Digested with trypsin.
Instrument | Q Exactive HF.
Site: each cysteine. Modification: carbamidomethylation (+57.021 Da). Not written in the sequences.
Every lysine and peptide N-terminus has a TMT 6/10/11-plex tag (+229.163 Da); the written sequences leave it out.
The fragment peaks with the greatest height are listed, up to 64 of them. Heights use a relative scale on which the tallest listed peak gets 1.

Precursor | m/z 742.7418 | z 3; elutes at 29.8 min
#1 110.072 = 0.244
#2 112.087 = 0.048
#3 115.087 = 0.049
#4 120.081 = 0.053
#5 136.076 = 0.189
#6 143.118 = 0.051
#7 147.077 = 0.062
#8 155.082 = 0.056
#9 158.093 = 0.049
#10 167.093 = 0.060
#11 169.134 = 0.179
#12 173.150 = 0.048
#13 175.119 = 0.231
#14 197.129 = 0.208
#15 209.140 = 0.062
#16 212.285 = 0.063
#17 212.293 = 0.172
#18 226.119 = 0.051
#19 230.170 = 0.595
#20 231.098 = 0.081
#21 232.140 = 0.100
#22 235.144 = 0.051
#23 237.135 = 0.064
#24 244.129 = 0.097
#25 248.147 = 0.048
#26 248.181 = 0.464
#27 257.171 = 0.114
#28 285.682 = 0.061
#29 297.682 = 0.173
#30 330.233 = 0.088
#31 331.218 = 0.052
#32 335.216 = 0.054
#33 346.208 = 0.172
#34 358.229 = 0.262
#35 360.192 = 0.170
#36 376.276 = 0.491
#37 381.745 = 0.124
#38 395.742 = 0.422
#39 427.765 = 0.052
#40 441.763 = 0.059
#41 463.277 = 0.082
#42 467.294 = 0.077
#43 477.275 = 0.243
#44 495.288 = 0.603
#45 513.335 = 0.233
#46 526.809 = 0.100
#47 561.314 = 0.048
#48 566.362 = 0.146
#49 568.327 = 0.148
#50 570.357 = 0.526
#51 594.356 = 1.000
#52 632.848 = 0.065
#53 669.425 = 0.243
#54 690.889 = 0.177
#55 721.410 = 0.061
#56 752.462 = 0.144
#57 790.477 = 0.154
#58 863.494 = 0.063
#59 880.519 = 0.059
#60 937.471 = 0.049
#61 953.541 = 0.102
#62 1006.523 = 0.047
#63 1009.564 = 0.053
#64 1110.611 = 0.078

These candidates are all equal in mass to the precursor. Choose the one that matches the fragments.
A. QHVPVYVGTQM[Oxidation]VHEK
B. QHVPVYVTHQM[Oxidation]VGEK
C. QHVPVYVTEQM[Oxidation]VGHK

Select C (QHVPVYVTEQM[Oxidation]VGHK). b and y ions matched to peaks: 12 for A, 12 for B and 18 for C.

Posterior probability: 0.99
Interpreted peaks:
110.072	Imm-H
136.076	Imm-Y
169.134	int(VP-28)
197.129	int(VP)
209.140	int(HV-28)
230.170	tag ion
231.098	int(TE)
237.135	int(HV)
248.147	b2^2
257.171	y2^2
285.682	y3^2
297.682	b3^2
330.233	a1
335.216	y4^2
346.208	b4^2
358.229	b1
360.192	int(PVY)
376.276	y1
395.742	b5^2
467.294	a2
477.275	b6^2
495.288	b2
513.335	y2
526.809	b7^2
566.362	a3
568.327	b8-18^2
570.357	y3
594.356	b3
632.848	b9-18^2
669.425	y4
721.410	precursor-64^3
752.462	y5-64
790.477	b5
880.519	y6-64
953.541	b6
1009.564	y7-64
1110.611	y8-64